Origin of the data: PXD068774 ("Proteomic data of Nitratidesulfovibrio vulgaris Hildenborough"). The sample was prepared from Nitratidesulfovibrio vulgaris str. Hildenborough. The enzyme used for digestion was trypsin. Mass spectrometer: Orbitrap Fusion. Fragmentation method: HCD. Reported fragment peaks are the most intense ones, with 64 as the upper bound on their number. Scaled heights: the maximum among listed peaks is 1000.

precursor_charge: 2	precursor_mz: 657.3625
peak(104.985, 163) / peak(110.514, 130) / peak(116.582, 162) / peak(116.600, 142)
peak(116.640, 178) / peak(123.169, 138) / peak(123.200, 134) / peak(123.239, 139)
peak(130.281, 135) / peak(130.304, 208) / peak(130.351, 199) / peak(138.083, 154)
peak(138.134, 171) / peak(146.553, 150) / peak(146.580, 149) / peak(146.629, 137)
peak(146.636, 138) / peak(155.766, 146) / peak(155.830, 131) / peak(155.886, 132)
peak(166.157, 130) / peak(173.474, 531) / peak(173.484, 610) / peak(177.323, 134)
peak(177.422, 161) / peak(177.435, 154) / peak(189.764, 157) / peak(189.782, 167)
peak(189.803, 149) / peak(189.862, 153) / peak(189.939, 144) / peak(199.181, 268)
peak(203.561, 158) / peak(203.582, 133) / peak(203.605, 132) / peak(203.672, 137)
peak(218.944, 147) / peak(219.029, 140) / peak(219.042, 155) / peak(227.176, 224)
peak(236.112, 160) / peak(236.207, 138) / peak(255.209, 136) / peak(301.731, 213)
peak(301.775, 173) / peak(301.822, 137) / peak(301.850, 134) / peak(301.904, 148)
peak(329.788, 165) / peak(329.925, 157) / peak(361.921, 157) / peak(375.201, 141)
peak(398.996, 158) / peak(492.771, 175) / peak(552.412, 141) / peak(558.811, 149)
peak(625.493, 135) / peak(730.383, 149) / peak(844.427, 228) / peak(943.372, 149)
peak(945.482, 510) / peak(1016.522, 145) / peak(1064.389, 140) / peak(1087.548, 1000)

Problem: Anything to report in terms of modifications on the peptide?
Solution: No, nothing to report.

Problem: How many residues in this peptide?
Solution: Peptide length = 12 residues.

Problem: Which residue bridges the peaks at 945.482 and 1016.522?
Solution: The match is alanine (A): gap 71.040, residue mass 71.037.

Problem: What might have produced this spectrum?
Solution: IIAATNQNLAER (very high)

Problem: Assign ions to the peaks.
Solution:
ion	m/z
y3	375.20
y6	730.38
y7	844.43
y8	945.48
y9	1016.52
y10	1087.55
b2	227.18
a2	199.18

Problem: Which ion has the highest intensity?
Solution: The ion y10 gives the peak at m/z 1087.548; it corresponds to the last 10 residues (AATNQNLAER), charge 1+.

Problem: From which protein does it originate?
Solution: Sigma-54 dependent transcriptional regulator/response regulator (DVU_2114, Q72A83), residues 279 to 290.